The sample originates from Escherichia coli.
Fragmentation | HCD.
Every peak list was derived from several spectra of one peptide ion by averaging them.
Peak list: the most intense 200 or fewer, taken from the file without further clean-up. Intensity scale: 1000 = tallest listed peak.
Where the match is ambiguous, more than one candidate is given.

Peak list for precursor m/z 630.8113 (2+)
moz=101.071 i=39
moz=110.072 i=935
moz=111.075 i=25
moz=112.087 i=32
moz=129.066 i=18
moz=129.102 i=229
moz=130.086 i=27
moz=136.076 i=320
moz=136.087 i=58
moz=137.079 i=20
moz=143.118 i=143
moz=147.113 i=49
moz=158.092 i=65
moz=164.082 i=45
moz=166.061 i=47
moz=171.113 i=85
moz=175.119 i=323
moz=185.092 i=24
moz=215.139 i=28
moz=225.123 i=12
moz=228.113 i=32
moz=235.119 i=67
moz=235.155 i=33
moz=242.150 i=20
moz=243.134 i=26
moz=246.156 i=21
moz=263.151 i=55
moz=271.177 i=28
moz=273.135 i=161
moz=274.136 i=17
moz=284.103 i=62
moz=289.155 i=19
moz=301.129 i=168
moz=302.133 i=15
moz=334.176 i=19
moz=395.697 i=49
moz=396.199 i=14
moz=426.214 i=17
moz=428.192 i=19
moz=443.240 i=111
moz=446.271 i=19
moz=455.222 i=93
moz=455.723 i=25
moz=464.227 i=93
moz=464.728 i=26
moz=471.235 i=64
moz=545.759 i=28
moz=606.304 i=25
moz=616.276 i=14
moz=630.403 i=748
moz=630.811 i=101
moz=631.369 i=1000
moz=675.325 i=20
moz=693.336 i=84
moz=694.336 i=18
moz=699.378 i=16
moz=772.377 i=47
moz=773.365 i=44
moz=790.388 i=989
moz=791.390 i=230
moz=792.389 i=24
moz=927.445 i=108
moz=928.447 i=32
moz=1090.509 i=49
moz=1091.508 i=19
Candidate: AVYHPSC[+57.0215]SLAR (confidence 99%)
Mods: carbamidomethylation on C7 | Elemental formula: C54H85N17O16S | Explained intensity: 64% | Source protein: Uncharacterized protein YkgE (ykgE, P77252) | Organism: Escherichia coli | Order not shown by the fragments: A1-V2, S8-L9
Fragment matches:
- 110.072: H immonium
- 111.075: H immonium 13C
- 112.087: R-NH3 immonium
- 136.076: Y immonium
- 137.079: Y immonium 13C
- 143.118: a2
- 158.092: y1-NH3
- 171.113: b2
- 175.119: y1
- 185.092: int(PS)
- 235.119: int(HP)
- 246.156: y2
- 273.135: int(YH-CO)
- 274.136: int(YH-CO) 13C
- 301.129: int(YH)
- 302.133: int(YH) 13C
- 334.176: b3
- 395.697: y7++
- 396.199: y7++ 13C
- 443.240: a4
- 446.271: y4
- 455.222: y8-H2O++
- 455.723: y8-H2O++ 13C
- 464.227: y8++
- 464.728: y8++ 13C
- 471.235: b4
- 545.759: y9++
- 606.304: y5
- 616.276: int(PSC[+57.0215]SLA)
- 630.811: precursor++
- 675.325: y6-H2O
- 693.336: y6
- 694.336: y6 13C
- 772.377: y7-H2O
- 773.365: y7-NH3
- 790.388: y7
- 791.390: y7 13C
- 792.389: y7 13C2
- 927.445: y8
- 928.447: y8 13C
- 1090.509: y9
- 1091.508: y9 13C